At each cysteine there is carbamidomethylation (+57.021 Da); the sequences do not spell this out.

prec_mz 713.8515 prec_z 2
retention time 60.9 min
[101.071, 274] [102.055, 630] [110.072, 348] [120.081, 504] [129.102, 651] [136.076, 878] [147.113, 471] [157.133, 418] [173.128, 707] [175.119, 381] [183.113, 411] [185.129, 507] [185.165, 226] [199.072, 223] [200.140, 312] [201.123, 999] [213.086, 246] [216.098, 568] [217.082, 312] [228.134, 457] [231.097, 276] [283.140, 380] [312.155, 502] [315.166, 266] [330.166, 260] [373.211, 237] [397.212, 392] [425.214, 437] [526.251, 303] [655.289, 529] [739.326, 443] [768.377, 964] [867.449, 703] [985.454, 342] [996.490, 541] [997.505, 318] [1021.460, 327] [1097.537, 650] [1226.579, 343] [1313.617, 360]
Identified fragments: immonium E 102.055, y(1)-H2O 129.102, immonium Y 136.076, y(1) 147.113, a(2) 173.128, b(2)-H2O 183.113, internal-SE-H2O 199.072, b(2) 201.123, internal-ET-H2O 213.086, internal-SE 217.082, internal-ET 231.097, b(3)-H2O 312.155, b(3) 330.166, y(3) 397.212, y(4) 526.251, y(5) 655.289, y(6) 768.377, y(7) 867.449, y(8) 996.490, y(9) 1097.537, y(10) 1226.579, y(11) 1313.617
What it could be:
#1 LSETEVIEESYK (99%)
Mass error: +0.7 ppm; Cleavages seen: 10 of 11; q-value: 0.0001; Protein's organism: Giardia intestinalis; Precursor neutral mass: 1425.688 Da; Order taken from the database: S10-Y11

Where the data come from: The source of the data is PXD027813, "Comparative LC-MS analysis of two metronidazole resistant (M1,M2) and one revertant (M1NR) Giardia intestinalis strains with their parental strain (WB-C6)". Material from Giardia lamblia ATCC 50803 was analysed. Sample details: material: trophozoite cells; medium: TYI-S-33; strain: WB-C6; genotype: parental, metronidazole sensitive. Proteins were cut into peptides with trypsin. Instrument = Q Exactive Plus; fragmentation = HCD.